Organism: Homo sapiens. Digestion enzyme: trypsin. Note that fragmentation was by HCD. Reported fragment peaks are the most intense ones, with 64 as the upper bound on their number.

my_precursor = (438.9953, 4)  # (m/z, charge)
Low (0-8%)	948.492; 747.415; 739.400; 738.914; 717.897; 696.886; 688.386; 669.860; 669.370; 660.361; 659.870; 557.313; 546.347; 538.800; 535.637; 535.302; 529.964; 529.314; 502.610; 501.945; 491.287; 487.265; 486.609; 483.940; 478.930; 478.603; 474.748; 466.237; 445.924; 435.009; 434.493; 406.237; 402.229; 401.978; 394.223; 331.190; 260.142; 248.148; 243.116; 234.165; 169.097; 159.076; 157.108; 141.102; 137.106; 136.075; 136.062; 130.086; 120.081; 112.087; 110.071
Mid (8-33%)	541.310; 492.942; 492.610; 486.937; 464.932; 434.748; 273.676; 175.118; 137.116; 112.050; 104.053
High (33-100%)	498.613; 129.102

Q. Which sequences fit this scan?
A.
#1 MKTGNKIRYN[Deamidated]SKRR [90%]
#2 MKTGN[Deamidated]KIRYNSKRR [5%]

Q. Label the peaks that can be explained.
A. 104.053 = imm(M), 112.087 = imm(R-NH3), 136.075 = imm(Y), 157.108 = y_1-H2O, 159.076 = internal TG, 175.118 = y_1, 243.116 = b_2-NH3, 260.142 = b_2, 273.676 = y_4^2, 331.190 = y_5^2, 406.237 = y_13^4, 434.493 = parent-H2O^4, 445.924 = y_10^3, 464.932 = y_11^3, 498.613 = y_12^3, 529.314 = y_4-NH3, 538.800 = y_8-NH3^2, 541.310 = y_13^3, 546.347 = y_4, 659.870 = y_10-NH3^2, 688.386 = y_11-NH3^2, 696.886 = y_11^2, 747.415 = y_12^2